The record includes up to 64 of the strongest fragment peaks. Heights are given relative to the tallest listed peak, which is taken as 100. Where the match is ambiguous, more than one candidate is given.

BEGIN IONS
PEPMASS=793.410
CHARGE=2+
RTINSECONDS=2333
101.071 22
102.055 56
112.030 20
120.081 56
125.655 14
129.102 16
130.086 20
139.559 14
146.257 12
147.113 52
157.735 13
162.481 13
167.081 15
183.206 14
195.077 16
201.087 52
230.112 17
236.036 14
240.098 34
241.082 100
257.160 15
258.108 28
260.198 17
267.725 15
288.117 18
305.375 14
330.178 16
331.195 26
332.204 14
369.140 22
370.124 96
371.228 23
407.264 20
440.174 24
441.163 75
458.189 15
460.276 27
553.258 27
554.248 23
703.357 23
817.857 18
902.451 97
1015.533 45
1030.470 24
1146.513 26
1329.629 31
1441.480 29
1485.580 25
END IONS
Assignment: QEEALIAQNEAELK
Match probability: 99%
Next best: -
Modifications: none
Matched intensity: 65%
Neutral mass: 1584.805 Da
Order not fixed by the main ion series: Q1-E2, E3-A4, A7-Q8, N9-E10, A11-E12
Marked peaks:
a1	101.071
E immonium	102.055
y1-H2O	129.102
y1-NH3	130.086
y1	147.113
internal EA	201.087
a2	230.112
b2-H2O	240.098
b2-NH3	241.082
b2	258.108
y2	260.198
b3-H2O	369.140
b3-NH3	370.124
y3-H2O	371.228
b4-H2O	440.174
b4-NH3	441.163
b4	458.189
y4	460.276
b5-H2O	553.258
b5-NH3	554.248
y6	703.357
y8	902.451
y9	1015.533

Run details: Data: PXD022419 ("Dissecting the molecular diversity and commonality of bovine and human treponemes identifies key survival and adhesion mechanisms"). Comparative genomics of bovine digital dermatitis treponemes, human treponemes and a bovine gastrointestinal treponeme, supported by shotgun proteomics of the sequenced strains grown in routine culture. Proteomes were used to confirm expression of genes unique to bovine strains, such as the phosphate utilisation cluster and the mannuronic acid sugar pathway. Sample details: organism: Treponema pedis; material: cell pellet. Digested with trypsin. Instrument for these spectra: Q Exactive.